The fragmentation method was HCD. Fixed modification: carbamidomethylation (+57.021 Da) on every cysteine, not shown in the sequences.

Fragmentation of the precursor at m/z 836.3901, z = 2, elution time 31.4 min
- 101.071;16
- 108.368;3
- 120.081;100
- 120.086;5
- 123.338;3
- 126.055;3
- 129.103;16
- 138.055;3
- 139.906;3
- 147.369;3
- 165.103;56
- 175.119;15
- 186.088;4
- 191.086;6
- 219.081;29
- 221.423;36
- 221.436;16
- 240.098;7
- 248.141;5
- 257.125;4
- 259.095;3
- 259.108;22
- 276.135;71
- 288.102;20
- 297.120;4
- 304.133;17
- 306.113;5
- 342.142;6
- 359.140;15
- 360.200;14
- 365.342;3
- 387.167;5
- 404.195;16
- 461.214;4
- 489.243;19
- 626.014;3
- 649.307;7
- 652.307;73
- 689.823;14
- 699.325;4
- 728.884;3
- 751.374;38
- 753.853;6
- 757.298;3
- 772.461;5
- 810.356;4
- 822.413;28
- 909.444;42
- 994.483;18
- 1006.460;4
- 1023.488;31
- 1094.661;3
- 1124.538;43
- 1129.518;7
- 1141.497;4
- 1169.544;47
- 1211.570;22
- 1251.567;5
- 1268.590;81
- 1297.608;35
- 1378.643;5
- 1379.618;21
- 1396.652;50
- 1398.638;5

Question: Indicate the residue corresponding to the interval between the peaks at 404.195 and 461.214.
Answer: The residue matching the gap of 57.019 is glycine (G), residue mass 57.021.

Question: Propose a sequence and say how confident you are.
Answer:
- FQQGSTNSAVYENAR: high

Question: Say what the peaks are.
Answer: 175.12 -> y1 | 360.20 -> y3 | 489.24 -> y4 | 652.31 -> y5 | 751.37 -> y6 | 822.41 -> y7 | 909.44 -> y8 | 1023.49 -> y9 | 1124.54 -> y10 | 1211.57 -> y11 | 1268.59 -> y12 | 1396.65 -> y13 | 276.14 -> b2 | 404.20 -> b3 | 461.21 -> b4 | 1006.46 -> y9-NH3 | 1251.57 -> y12-NH3 | 1378.64 -> y13-H2O | 1379.62 -> y13-NH3 | 689.82 -> y13-H2O²⁺ | 753.85 -> y14-H2O²⁺ | 259.11 -> b2-NH3 | 387.17 -> b3-NH3 | 248.14 -> a2 | 186.09 -> int(QG) | 257.13 -> int(QQ) | 101.07 -> immonium Q | 120.08 -> immonium F

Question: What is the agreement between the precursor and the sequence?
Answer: Calculation gives m/z 836.3897, hence an error of +0.5 ppm.

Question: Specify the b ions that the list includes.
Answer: b2, b3 and b4.